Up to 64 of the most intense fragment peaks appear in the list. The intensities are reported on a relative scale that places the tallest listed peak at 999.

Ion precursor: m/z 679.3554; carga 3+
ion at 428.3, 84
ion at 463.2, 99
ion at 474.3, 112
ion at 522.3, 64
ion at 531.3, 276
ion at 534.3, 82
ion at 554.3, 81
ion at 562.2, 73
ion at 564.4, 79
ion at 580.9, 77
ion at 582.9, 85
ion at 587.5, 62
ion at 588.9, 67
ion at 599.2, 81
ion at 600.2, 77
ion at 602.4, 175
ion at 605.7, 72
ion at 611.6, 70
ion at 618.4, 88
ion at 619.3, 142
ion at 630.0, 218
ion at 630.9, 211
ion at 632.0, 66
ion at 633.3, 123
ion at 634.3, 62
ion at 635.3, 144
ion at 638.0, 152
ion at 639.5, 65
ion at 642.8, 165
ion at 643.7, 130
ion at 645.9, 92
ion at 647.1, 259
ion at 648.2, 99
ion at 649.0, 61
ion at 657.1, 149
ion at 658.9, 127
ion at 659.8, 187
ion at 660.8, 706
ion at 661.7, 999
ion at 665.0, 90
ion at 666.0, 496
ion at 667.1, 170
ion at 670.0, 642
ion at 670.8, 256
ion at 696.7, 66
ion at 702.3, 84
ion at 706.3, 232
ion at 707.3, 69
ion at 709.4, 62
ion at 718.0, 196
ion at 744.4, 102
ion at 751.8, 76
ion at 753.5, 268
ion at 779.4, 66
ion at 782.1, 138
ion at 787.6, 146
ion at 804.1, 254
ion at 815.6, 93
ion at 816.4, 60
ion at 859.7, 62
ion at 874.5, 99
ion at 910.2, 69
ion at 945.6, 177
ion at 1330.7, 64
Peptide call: KPGGSAASAPPAGTAAAAAGGGAAAK
Confidence in the match: 90%
Other contenders: none
Modified residues: none | Theoretical neutral mass: 2035.0447 Da | Matched intensity: 22% | Bond coverage: 7 of 25 | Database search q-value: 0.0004 | Protein match: non-specific serine/threonine protein kinase (CHLRE_04g226200v5, A0A2K3DUN0) | Location: 605-630 | Organism: Chlamydomonas reinhardtii | Precursor neutral mass: 2035.044 Da | Order taken from the database: K1-A15, G21-A23, A25-K26
Peak annotations: y6 = 474.3 | y7 = 531.3 | y8 = 602.4 | b15^2 = 611.6 | b16-18^2 = 638.0 | b16^2 = 647.1 | b18^2 = 718.0 | y10 = 744.4 | b19^2 = 753.5 | b20^2 = 782.1 | y11 = 815.6 | y11 M+1 = 816.4 | b23^2 = 874.5 | b24^2 = 910.2 | b25^2 or y25-18^2 = 945.6

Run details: Species: Chlamydomonas reinhardtii. The sample: run type: fraction series; material: whole cells; fraction: 50. Proteolysis was carried out with trypsin. Fragmentation: CID. MS2 resolution: low (0.5 m/z tolerance).